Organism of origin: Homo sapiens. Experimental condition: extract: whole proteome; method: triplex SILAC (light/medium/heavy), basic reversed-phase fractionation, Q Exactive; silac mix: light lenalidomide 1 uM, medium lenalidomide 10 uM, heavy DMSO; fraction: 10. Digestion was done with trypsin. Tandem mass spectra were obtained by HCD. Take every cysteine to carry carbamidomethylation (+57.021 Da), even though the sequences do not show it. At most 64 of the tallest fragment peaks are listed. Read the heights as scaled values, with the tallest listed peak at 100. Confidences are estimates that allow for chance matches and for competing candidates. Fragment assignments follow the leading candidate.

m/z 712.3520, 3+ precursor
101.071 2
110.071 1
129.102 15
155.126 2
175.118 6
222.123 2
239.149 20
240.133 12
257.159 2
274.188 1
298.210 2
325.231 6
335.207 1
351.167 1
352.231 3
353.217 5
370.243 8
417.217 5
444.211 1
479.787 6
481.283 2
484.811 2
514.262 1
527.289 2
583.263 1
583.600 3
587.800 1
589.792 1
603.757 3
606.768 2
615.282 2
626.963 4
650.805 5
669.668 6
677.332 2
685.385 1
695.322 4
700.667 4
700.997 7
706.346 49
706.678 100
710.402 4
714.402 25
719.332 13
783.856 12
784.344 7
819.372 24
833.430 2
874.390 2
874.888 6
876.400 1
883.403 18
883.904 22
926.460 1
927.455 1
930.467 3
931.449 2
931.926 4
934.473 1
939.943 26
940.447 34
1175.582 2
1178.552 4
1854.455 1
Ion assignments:
  175.118 y1
  677.332 y5
  833.430 y6
  417.217 y6 2+
  615.282 y10 2+
  650.805 y11 2+
  719.332 y12 2+
  783.856 y13 2+
  819.372 y14 2+
  883.403 y15 2+
  939.943 y16 2+
  626.963 y16 3+
  669.668 y17 3+
  257.159 b2
  370.243 b3
  606.768 y10-NH3 2+
  874.390 y15-H2O 2+
  874.888 y15-NH3 2+
  239.149 b2-H2O
  240.133 b2-NH3
  352.231 b3-H2O
  353.217 b3-NH3
  101.071 a1
  706.346 precursor-H2O 3+
  706.678 precursor-NH3 3+
  110.071 Imm-H
  883.904 y15 2+ iso1
  940.447 y16 2+ iso1
Leading candidate: QKIQAEHASHGDREEIMR
Estimated probability: 99%
Source protein: Structural maintenance of chromosomes protein 6 (SMC6, Q96SB8); Protein's organism: Homo sapiens; Precursor neutral mass: 2134.034 Da